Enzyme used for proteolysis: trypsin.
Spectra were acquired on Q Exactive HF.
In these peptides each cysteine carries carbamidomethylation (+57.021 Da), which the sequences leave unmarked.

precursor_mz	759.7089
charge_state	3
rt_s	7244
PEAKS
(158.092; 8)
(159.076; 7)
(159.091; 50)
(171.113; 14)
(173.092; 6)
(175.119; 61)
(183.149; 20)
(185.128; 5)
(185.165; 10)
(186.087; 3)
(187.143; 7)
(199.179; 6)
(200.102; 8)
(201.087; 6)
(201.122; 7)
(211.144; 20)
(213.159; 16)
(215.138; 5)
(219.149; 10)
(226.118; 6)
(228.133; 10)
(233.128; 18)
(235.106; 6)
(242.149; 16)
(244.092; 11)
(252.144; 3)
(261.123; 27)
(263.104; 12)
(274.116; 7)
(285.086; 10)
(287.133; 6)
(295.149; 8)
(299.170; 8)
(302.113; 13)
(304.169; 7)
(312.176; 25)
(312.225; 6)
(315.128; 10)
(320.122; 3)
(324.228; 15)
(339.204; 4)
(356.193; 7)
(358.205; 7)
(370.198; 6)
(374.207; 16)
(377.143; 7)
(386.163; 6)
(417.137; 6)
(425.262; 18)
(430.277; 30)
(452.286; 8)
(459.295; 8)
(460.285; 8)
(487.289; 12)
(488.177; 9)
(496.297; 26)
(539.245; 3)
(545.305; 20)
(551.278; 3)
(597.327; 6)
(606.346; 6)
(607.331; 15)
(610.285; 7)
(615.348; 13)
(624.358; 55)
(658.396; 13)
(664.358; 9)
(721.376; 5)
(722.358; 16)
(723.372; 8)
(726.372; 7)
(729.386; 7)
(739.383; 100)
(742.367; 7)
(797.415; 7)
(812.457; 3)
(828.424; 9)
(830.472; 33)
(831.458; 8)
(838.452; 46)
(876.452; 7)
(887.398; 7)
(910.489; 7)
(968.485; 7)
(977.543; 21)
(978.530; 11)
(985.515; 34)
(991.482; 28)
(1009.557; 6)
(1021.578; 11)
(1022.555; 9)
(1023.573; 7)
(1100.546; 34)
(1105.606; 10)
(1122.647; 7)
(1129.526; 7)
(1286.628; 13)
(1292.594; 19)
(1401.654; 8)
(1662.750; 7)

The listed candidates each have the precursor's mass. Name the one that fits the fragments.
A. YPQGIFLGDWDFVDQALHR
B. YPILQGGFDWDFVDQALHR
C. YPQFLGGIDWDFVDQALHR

Answer B: YPILQGGFDWDFVDQALHR. The b and y ion matches total 16 for A, 21 for B and 16 for C.

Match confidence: 98%
Ion assignments: y1-17 (158.092), imm W (159.091), y1 (175.119), internal-PI-28 (183.149), internal-AL (185.128), internal-QG (186.087), internal-QA (200.102), internal-PI (211.144), a2 (233.128), internal-FD-28 (235.106), internal-LQ (242.149), internal-DQ (244.092), b2 (261.123), internal-FD (263.104), internal-DW-28 (274.116), y2-17 (295.149), internal-LQG (299.170), internal-DW (302.113), y5-17^2 (304.169), y2 (312.176), internal-DQA (315.128), internal-GFD (320.122), internal-PIL (324.228), b3-18 (356.193), y6^2 (370.198), b3 (374.207), internal-GGFD (377.143), internal-DWD (417.137), y3 (425.262), internal-PILQ (452.286), a4 (459.295), b4 (487.289), y4 (496.297), y5-17 (607.331), b5 (615.348), y5 (624.358), y6-18 (721.376), y6-17 (722.358), b7 (729.386), y6 (739.383), y7 (838.452), b8 (876.452), y15-17^2 (887.398), y8-17 (968.485), y8 (985.515), b9 (991.482), y9 (1100.546), y10 (1286.628), b11 (1292.594), y11 (1401.654), y14 (1662.750)